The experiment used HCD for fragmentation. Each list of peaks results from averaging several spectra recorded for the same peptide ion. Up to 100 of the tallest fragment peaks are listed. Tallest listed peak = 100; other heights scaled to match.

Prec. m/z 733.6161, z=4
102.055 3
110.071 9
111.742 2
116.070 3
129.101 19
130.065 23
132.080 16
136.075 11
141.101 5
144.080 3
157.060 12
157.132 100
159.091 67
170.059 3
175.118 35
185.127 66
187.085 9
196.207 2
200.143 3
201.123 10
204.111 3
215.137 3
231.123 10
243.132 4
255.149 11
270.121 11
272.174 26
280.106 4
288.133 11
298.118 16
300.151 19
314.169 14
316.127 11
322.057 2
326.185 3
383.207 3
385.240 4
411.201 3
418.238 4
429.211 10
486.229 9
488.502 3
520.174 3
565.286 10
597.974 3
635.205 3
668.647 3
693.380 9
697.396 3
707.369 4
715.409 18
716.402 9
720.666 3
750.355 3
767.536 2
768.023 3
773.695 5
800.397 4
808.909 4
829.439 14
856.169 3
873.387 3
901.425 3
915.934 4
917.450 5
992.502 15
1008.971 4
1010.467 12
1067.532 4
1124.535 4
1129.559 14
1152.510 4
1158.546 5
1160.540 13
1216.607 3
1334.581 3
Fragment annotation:
- E immonium, 102.055
- H immonium, 110.071
- Y immonium, 136.075
- a2, 157.132
- W immonium, 159.091
- y1, 175.118
- b2, 185.127
- internal SL, 201.123
- internal LE-28, 215.137
- internal LE, 243.132
- internal EW-28, 288.133
- internal EW-18, 298.118
- internal LAD, 300.151
- b3, 314.169
- internal EW, 316.127
- internal LEW-18, 411.201
- y3, 418.238
- internal LEW, 429.211
- internal WLAD, 486.229
- y9^2+, 565.286
- y6-18, 697.396
- y6, 715.409
- y6 isotope, 716.402
- y18^3+, 773.695
- y7, 829.439
- y14^2+, 917.450
- y8, 992.502
- y15^2+, 1010.467
- y17^2+, 1124.535
- y9, 1129.559
- y19^2+, 1216.607
Call: ALEWLADIWWDDK(ox)K(ox)HYNPSLKDR (near certain, 99%)
Modified residues: oxidation on K13 and oxidation on K14
Monoisotopic mass: 2930.4351 Da
Share of listed intensity explained: 66%
Bond coverage: 13 of 22
Order not shown by the fragments: A1-L2, D7-I8, W10-K14, P18-L20, K21-D22